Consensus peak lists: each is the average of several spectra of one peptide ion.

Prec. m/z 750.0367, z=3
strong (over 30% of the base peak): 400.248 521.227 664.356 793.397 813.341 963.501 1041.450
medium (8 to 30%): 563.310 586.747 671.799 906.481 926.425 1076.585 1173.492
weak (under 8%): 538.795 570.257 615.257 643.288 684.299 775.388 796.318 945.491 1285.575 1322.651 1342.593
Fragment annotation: 400.248 = y4 | 563.310 = y5 +Y | 664.356 = y6 +T | 793.397 = y7 +E | 906.481 = y8 +L | 963.501 = y9 +G | 1076.585 = y10 +L | 538.795 = y10^2 | 1322.651 = y12 +DM | 570.257 = b5 | 684.299 = b6 +N | 813.341 = b7 +E | 926.425 = b8 +I | 1041.450 = b9 +D | 521.227 = b9^2 | 586.747 = b10^2 +M | 1285.575 = b11 +L | 643.288 = b11^2 | 1342.593 = b12 +G | 671.799 = b12^2 | 775.388 = y7-H2O | 945.491 = y9-H2O | 796.318 = b7-NH3
Call: IGHFDNEIDMLGLETYPGVK - 0.99
Modified residues: none; Chemical formula: C101H154N24O32S; Backbone bonds with an ion: 12 of 19; Stretches of unproven order: I1-D5, P17-K20

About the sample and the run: The sample is from Zea mays. The spectra were recorded with CID fragmentation.